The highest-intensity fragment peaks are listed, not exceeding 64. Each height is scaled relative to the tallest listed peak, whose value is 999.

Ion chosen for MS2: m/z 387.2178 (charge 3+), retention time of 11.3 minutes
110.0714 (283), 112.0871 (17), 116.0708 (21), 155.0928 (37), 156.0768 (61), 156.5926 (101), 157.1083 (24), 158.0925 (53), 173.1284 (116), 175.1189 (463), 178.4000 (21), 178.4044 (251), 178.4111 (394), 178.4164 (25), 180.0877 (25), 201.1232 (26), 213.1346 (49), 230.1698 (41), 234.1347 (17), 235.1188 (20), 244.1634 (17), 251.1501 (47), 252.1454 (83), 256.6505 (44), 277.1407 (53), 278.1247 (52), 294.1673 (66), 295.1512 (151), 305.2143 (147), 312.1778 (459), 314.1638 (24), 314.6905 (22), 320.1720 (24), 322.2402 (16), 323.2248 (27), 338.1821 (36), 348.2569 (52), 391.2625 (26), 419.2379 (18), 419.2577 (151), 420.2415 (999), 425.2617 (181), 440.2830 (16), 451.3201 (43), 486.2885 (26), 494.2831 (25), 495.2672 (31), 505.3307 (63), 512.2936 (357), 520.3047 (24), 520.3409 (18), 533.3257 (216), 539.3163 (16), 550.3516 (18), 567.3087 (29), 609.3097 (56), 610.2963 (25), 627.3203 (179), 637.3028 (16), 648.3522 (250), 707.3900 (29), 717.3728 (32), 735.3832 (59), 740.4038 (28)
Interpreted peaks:
m/z 175.1189: y1+
m/z 312.1778: y2+
m/z 156.5926: y2++
m/z 425.2617: y3+
m/z 213.1346: y3++
m/z 512.2936: y4+
m/z 256.6505: y4++
m/z 627.3203: y5+
m/z 314.1638: y5++
m/z 740.4038: y6+
m/z 420.2415: b1+
m/z 533.3257: b2+
m/z 648.3522: b3+
m/z 735.3832: b4+
m/z 157.1083: y1-H2O+
m/z 158.0925: y1-NH3+
m/z 294.1673: y2-H2O+
m/z 295.1512: y2-NH3+
m/z 494.2831: y4-H2O+
m/z 495.2672: y4-NH3+
m/z 609.3097: y5-H2O+
m/z 610.2963: y5-NH3+
m/z 717.3728: b4-H2O+
m/z 505.3307: a2+
m/z 707.3900: a4+
m/z 173.1284: internal-SL-CO
m/z 201.1232: internal-SL
m/z 251.1501: internal-LH
m/z 320.1720: internal-SLH-H2O
m/z 338.1821: internal-SLH
m/z 110.0714: H immonium
m/z 112.0871: R-NH3 immonium
m/z 305.2143: intact tag
Proposed peptide: [+304.2071]-DLDSLHR
Match confidence: very strong
PTMs: a TMTpro tag on the N-terminus
Molecular formula: C43[13C]7H83N13[15N]2O16
Theoretical neutral mass: 1158.6318 Da
Precursor mass error: -0.2 ppm
Bonds covered: 6 of 6
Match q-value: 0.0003
Protein match: Thioredoxin domain-containing protein 5 (TXNDC5, Q8NBS9)
Position in protein: 416-422
Precursor neutral mass: 1158.632 Da

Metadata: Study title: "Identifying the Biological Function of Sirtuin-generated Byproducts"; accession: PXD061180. The sample originates from Homo sapiens. Experimental condition: strain: HCT116; material: cell lysate; extract: soluble fraction after 48-58 °C heat gradient; multiplexed treatments: water control, O-acetyl-ADP-ribose, ADP-ribose, nicotinamide, NAD, AMP (1 mM each). Proteins were subjected to digestion with trypsin. How were the spectra acquired? On Orbitrap Fusion Lumos, using HCD.